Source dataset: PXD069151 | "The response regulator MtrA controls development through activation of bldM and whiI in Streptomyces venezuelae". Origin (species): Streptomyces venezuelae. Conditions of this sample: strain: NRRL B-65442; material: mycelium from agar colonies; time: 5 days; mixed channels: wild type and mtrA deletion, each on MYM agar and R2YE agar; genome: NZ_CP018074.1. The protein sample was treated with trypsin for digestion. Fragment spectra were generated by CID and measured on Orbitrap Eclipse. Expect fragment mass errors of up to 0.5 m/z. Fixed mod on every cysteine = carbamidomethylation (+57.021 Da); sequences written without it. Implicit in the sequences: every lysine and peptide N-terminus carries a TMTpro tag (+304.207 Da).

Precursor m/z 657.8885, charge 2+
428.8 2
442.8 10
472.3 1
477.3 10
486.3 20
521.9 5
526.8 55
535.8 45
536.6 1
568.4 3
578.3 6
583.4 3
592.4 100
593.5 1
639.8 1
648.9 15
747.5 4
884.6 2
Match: AATAGAHSVIL (almost certain)
Modified residues: only the fixed ones
Elemental formula: C52[13C]7H100N14[15N]2O17
Theoretical neutral mass: 1313.7628 Da
Intensity explained: 74%
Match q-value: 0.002
Protein: Serine protease (DEJ46_26290, A0A5P2AVL0)
Protein's organism: Streptomyces venezuelae
Specificity: one end was not made by the enzyme
Order not fixed by the main ion series: A1-A6
Ion assignments: [(442.8, "b7²⁺"), (477.3, "b8-H2O²⁺"), (486.3, "b8²⁺"), (535.8, "b9²⁺"), (568.4, "y5"), (592.4, "b10²⁺"), (648.9, "prec-H2O²⁺"), (747.5, "b6"), (884.6, "b7")]